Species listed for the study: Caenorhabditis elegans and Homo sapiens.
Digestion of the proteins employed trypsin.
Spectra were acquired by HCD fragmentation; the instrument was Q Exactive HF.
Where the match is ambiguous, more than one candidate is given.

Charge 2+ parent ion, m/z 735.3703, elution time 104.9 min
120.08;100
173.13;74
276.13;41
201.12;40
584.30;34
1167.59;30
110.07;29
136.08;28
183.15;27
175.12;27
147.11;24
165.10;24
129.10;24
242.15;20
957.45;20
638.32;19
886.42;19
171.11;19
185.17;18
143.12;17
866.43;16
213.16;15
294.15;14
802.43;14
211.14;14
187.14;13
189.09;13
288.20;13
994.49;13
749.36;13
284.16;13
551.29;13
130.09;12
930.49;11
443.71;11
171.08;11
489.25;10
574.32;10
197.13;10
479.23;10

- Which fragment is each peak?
  imm F = 120.08, a2 = 173.13, b2 = 201.12, y1 = 147.11, y1-H2O = 129.10, y6 = 638.32, y8 = 866.43, y2 = 294.15, y8-CH4SO = 802.43, y9 = 994.49, y5 = 551.29, y1-NH3 = 130.09, y9-CH4SO = 930.49

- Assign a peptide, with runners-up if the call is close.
  #1 SIFQQDLSGSLM(+15.99)K - 99%

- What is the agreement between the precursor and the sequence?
  The mass error is +1.9 ppm, as the calculated m/z is 735.3689.

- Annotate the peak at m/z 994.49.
  The peak at m/z 994.49 comes from y9, that is, the last 9 residues (QDLSGSLMK), charge 1+.

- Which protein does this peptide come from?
  TLDc domain-containing protein (CELE_Y39A3CL.4, A0A8S4QCF9, Caenorhabditis elegans), residues 61 to 73.